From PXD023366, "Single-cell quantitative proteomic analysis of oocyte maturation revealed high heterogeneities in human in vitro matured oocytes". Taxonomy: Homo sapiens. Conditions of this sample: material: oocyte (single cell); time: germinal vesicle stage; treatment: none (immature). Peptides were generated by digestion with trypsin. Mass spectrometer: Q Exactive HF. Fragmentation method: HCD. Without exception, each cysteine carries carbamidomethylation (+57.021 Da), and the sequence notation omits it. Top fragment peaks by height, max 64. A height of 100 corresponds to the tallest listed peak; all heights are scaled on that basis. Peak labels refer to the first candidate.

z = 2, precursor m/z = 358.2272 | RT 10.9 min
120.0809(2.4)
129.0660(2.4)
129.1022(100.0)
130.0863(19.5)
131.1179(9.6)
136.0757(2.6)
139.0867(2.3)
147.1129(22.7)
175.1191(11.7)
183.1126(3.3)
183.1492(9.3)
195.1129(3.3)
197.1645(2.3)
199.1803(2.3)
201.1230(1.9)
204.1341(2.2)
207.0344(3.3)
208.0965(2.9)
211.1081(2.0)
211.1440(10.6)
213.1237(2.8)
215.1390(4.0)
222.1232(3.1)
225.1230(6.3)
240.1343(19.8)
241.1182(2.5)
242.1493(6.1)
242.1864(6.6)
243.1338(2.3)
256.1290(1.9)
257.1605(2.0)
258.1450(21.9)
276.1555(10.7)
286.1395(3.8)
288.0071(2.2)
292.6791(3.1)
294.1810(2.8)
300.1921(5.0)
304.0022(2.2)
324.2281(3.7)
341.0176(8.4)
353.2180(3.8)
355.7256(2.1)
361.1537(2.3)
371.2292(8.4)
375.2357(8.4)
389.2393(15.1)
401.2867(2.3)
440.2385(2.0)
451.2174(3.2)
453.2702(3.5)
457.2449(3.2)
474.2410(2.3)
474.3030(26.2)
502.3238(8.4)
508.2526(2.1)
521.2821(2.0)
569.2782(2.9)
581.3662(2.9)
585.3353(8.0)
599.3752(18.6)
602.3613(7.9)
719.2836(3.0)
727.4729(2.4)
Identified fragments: 129.1022 is y1-18, 130.0863 is y1-17, 147.1129 is y1, 204.1341 is y2, 225.1230 is b2-17, 242.1493 is b2, 257.1605 is y3-18, 258.1450 is y3-17, 353.2180 is b3-17, 474.3030 is y5
Interpretation: QIKAAGK
Chance of being right: 55%
Could also be: IQKAAGK (20%)
Measured neutral mass: 714.440 Da